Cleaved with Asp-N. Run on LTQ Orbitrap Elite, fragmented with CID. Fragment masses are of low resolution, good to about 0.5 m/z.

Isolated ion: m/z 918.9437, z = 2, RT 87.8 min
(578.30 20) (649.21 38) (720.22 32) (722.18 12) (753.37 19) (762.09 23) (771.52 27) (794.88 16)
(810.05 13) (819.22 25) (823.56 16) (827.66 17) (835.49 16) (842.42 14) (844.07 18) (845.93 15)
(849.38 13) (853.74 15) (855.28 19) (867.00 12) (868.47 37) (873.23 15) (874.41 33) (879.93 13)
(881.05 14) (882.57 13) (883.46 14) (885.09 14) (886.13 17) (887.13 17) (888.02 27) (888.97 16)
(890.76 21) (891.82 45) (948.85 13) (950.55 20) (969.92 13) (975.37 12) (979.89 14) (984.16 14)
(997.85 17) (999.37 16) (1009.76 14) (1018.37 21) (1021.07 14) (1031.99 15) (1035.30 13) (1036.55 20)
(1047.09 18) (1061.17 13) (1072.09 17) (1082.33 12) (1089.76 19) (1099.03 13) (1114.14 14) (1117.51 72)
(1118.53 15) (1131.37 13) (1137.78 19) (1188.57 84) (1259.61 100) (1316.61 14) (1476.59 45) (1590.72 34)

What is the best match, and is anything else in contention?
1. AIFSETVRNVAAGC(+57.02)NPM | 0.99

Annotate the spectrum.
649.21: y6 or b6, 720.22: y7, 753.37: y14++, 819.22: y8, 874.41: y16-H2O++, 883.46: y16++, 1018.37: b9, 1117.51: b10, 1118.53: b10 13C, 1188.57: y11 or b11, 1259.61: b12, 1316.61: b13, 1476.59: b14, 1590.72: b15

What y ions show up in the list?
y7, y8, y14 and y16.

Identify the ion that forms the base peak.
What appears at m/z 1259.61 is b12, namely the first 12 residues (AIFSETVRNVAA), charge 1+.

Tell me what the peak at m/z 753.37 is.
The m/z 753.37 peak is y14++, meaning the last 14 residues (SETVRNVAAGCNPM), charge 2+.

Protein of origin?
Heat shock protein 60, mitochondrial (hsp60, Q09864), residues 129 to 145.